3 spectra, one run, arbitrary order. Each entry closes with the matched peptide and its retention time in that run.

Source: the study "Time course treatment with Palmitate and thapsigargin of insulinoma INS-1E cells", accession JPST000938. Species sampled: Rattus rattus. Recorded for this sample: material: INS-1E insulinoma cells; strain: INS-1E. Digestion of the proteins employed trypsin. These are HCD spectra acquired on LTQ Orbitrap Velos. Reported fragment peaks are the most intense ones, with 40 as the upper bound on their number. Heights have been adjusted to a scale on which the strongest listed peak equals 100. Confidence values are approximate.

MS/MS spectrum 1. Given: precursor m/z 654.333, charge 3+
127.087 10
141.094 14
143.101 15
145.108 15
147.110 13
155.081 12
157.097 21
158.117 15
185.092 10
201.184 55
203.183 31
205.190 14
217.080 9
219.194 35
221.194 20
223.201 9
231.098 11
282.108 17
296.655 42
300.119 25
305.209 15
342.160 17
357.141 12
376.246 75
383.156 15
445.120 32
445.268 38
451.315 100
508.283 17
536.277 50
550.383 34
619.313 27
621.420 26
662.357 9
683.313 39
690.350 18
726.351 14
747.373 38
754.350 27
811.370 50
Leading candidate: (+304.21)-AC(+57.02)M(+15.99)AGPSDTEAVK(+304.21)
Confidence: 0.99
Annotation:
mz,ion
451.32,y1
376.25,b1
536.28,b2
811.37,b5
683.31,b3
747.37,b5-CH4SO
550.38,y2
619.31,b3-CH4SO
754.35,b4
621.42,y3
300.12,internal PSD
690.35,b4-CH4SO
282.11,internal PSD-H2O
508.28,a2
305.21,whole tag
726.35,a4
357.14,internal GPSD
RT (min): 16.4

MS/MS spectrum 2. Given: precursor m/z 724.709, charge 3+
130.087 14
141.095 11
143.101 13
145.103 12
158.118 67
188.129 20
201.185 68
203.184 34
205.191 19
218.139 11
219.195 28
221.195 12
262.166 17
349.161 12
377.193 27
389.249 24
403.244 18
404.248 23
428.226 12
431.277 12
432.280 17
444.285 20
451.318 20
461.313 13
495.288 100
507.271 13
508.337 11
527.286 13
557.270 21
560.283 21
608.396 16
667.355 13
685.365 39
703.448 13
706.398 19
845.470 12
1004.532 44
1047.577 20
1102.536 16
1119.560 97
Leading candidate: (+304.21)-RLEGEDDPDRSM(+15.99)K(+304.21)
Confidence: 0.99
Annotation:
mz,ion
495.29,y6-CH4SO 2+
1119.56,b7
1004.53,b6
560.28,b7 2+
451.32,y1
1102.54,b7-NH3
527.29,y6 2+
703.45,b3
461.31,b1
RT (min): 12.2

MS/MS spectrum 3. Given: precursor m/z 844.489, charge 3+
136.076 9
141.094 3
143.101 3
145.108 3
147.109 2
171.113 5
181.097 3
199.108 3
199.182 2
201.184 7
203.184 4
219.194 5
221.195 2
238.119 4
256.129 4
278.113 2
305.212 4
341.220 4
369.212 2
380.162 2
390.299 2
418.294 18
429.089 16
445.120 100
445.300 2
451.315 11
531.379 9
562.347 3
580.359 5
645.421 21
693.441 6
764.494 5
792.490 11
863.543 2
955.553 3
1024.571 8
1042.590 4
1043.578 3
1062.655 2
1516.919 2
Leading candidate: (+304.21)-LLNFYSLISDPTGILEK(+304.21)
Confidence: 0.99
Annotation:
mz,ion
645.42,b3
418.29,b1
792.49,b4
451.32,y1
136.08,Imm-Y
531.38,b2
1024.57,b6-H2O
693.44,y3
580.36,y2
764.49,a4
1042.59,b6
238.12,internal PTG-H2O
305.21,whole tag
256.13,internal PTG
955.55,b5
1043.58,b6 M+1
562.35,y2-H2O
369.21,internal PTGI
863.54,y5
390.30,a1
RT (min): 95.3